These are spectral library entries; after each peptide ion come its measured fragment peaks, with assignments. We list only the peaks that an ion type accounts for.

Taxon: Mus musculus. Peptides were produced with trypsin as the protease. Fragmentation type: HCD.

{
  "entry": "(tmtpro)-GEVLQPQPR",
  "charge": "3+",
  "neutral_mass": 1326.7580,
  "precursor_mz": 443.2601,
  "mass_to_charge": [831.49, 738.43, 721.40, 703.43, 675.44, 625.34, 608.31, 590.35, 572.34, 562.35, 497.28, 491.28, 480.26, 463.28, 400.23, 383.20, 362.24, 305.21, 272.17, 255.15, 249.15, 242.15, 240.63, 226.12, 198.12, 175.12, 158.09],
  "i": [4, 5, 2, 27, 3, 15, 14, 88, 2, 14, 100, 53, 2, 5, 4, 2, 4, 1, 17, 16, 11, 5, 1, 8, 2, 5, 2],
  "label": ["b5", "y6", "y6-NH3", "b4", "a4", "y5", "y5-NH3", "b3", "b3-H2O", "a3", "y4", "b2", "y4-NH3", "a2", "y3", "y3-NH3", "b1", "cleaved tag", "y2", "y2-NH3", "y4²⁺", "internal LQ", "y4-NH3²⁺", "internal QP", "internal QP-CO", "y1", "y1-NH3"]
}
ID confidence: 99%